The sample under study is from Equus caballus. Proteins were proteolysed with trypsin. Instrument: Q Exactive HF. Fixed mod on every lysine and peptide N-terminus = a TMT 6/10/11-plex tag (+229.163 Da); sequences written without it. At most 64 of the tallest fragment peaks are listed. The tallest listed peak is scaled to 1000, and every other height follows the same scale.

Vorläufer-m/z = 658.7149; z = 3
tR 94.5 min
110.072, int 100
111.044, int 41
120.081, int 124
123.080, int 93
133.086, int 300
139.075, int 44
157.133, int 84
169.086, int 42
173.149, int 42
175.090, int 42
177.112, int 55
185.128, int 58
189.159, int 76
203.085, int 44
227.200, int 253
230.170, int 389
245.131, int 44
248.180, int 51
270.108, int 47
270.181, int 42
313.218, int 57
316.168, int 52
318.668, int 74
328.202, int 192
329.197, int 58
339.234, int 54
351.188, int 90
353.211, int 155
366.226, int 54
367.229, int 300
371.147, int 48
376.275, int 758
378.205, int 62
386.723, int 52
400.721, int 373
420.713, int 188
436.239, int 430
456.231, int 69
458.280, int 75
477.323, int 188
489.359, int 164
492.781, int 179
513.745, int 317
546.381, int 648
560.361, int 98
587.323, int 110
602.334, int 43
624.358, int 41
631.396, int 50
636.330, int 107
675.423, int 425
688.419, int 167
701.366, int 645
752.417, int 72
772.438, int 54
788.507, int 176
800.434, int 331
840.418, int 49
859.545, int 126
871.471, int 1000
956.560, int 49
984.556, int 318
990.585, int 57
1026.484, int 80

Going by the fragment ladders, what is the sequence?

A neutral mass of 1973.123 Da follows from the precursor at m/z 658.7149 with charge 3+.

The y series is read from the C-terminus and starts from water plus a proton (19.018):
y1 376.275: +357.257 = K(+229.16)
y2 489.359: +113.084 = L/I
y3 546.381: +57.022 = G
y4 675.423: +129.042 = E
y5 788.507: +113.084 = L/I
y6 859.545: +71.038 = A
y7 990.585: +131.040 = M
MH+ - last y ion: 983.55 = a gap, left open

b ions: N-terminus first, starting mass one proton (1.007):
b2 458.280: +457.273 = a gap, perhaps D + L/I, or E + V, or M + P, after taking off the terminal +229.16
b3 587.323: +129.043 = E
b4 701.366: +114.043 = N
b5 800.434: +99.068 = V
b6 871.471: +71.037 = A
b7 984.556: +113.085 = L/I

From these steps alone: [457.273 Da]ENVALMALEGLK. Leu and Ile weigh the same, so both are written L.

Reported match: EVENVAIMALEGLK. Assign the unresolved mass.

457.273 = (+229.16)-EV (calculated 457.274)
The whole peptide comes to 1973.127 Da, against 1973.123 measured.

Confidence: 99%
Fragment annotation: int(AI-CO) 157.13 | int(MA-CO) 175.09 | int(AI) 185.13 | int(MA) 203.09 | whole tag 230.17 | int(IM) 245.13 | int(AIM) 316.17 | y1 376.28 | b2 458.28 | y2 489.36 | y3 546.38 | b3 587.32 | y4 675.42 | b4 701.37 | a5 772.44 | y5 788.51 | b5 800.43 | y6 859.55 | b6 871.47 | a7 956.56 | b7 984.56 | y7 990.59
Likely co-fragmented peptide: HPGDFGADAQGAM(+15.99)TK/3 at m/z 659.67, with y2 477.32 | y3 624.36 | b4 636.33 | y5 752.42 | b6 840.42 | b8 1026.48